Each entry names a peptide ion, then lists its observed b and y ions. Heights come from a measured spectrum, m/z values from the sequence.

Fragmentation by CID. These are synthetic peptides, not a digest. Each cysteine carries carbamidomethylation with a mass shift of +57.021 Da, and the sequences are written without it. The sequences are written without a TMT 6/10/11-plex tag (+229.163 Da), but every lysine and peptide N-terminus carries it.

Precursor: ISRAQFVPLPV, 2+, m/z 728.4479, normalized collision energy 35
<pre>
215.139;1999 <y2>,
328.223;444 <y3>,
343.254;889 <b1>,
393.245;222 <b5 2+>,
425.276;333 <y4>,
466.779;555 <b6 2+>,
513.808;333 <y9 2+>,
516.314;2333 <b7 2+>,
524.344;444 <y5>,
557.324;333 <y10 2+>,
564.840;3776 <b8 2+>,
586.387;778 <b3>,
621.382;9999 <b9 2+>,
657.424;2556 <b4>,
669.908;4777 <b10 2+>,
671.413;778 <y6>,
785.483;222 <b5>,
799.471;111 <y7>,
932.552;778 <b6>,
1031.620;4443 <b7>,
1113.641;444 <y10>,
1128.673;444 <b8>,
1241.757;3554 <b9>
</pre>

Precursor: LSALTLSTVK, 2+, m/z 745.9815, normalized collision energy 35
<pre>
343.254;3798 <b1>,
376.276;7299 <y1>,
430.286;2800 <b2>,
475.344;3100 <y2>,
501.323;5297 <b3>,
576.392;4099 <y3>,
614.407;7499 <b4>,
663.424;9999 <y4>,
715.455;6401 <b5>,
776.508;5698 <y5>,
828.539;5000 <b6>,
877.556;8598 <y6>,
915.571;2700 <b7>,
990.640;4399 <y7>,
1016.619;1000 <b8>,
1061.677;2900 <y8>,
1115.687;1100 <b9>,
1148.709;7402 <y9>
</pre>

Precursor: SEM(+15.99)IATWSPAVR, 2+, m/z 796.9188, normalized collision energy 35
<pre>
274.187;170 <y2>,
317.202;2881 <b1>,
345.224;170 <y3>,
442.277;6777 <y4>,
444.240;170 <y8 2+>,
446.245;9149 <b2>,
500.782;508 <y9 2+>,
529.309;8813 <y5>,
574.300;508 <y10 2+>,
593.280;4406 <b3>,
638.821;1017 <y11 2+>,
706.364;4575 <b4>,
715.389;8642 <y6>,
777.401;6777 <b5>,
816.436;5761 <y7>,
878.449;3559 <b6>,
887.473;9999 <y8>,
1000.557;5424 <y9>,
1064.528;3559 <b7>,
1147.593;5082 <y10>,
1151.560;6948 <b8>,
1248.613;170 <b9>,
1276.635;1694 <y11>,
1319.650;1694 <b10>,
1418.719;7626 <b11>
</pre>